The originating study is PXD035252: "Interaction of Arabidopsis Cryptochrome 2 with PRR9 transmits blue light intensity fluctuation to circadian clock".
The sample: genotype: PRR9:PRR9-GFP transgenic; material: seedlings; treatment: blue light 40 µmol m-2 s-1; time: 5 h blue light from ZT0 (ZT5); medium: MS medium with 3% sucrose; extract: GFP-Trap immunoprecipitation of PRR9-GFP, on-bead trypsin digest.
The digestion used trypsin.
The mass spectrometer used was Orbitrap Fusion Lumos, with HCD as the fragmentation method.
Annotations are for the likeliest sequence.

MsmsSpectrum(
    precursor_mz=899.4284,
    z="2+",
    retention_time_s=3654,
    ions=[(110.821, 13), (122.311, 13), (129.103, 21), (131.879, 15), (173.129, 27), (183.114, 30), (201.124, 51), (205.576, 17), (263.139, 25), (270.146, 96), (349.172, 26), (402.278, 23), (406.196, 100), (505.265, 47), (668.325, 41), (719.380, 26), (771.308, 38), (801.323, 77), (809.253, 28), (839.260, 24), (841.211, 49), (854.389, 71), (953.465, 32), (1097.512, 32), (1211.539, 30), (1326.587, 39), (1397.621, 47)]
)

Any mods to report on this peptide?
No, nothing to report.

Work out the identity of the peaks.
349.17 y3, 406.20 y4, 505.27 y5, 668.33 y6, 854.39 y8, 953.47 y9, 1097.51 y11, 1211.54 y12, 1326.59 y13, 1397.62 y14, 201.12 b2, 129.10 y1-H2O, 183.11 b2-H2O, 270.15 b3-H2O, 173.13 a2, 263.14 internal YV

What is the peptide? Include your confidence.
LSSLADNGSVGEYVGSDK
P(correct): 99%